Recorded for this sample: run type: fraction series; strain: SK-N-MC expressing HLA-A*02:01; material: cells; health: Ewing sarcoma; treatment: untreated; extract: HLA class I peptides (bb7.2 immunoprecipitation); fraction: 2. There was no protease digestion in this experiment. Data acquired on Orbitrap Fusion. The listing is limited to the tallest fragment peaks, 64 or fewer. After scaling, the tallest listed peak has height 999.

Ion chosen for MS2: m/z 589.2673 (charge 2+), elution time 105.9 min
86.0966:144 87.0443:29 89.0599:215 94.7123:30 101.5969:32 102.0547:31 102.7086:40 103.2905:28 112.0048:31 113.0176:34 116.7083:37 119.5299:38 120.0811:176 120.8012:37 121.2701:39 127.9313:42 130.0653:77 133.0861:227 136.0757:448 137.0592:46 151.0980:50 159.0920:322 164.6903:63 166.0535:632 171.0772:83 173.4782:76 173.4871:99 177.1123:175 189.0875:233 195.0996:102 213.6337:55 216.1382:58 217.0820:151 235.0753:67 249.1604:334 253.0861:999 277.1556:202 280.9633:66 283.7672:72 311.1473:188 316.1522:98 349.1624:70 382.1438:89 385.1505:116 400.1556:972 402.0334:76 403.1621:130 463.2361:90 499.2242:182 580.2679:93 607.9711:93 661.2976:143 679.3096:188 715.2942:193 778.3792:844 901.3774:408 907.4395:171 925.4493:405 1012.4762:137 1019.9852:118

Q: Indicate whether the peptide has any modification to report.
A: Yes. What should be reported: oxidation on M9.

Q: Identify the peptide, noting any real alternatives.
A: {"YLWSEVFSM(ox)": 0.99}

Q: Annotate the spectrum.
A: {"imm L/I": 86.0966, "imm E": 102.0547, "imm F": 120.0811, "imm Y": 136.0757, "imm W": 159.0920, "y1+": 166.0535, "y2-CH4SO+": 189.0875, "int(SE)": 217.0820, "y2-H2O+": 235.0753, "a2+": 249.1604, "y2+": 253.0861, "b2+": 277.1556, "int(SEV)": 316.1522, "y3-H2O+": 382.1438, "int(WSE-H2O)": 385.1505, "y3+": 400.1556, "int(WSE)": 403.1621, "b3+": 463.2361, "y4+": 499.2242, "prec-H2O++": 580.2679, "b5-H2O+": 661.2976, "b5+": 679.3096, "y6+": 715.2942, "b6+": 778.3792, "y7+": 901.3774, "b7-H2O+": 907.4395, "b7+": 925.4493, "b8+": 1012.4762}

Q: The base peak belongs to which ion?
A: It is y2+ at m/z 253.0861: the last 2 residues (SM), charge 1+.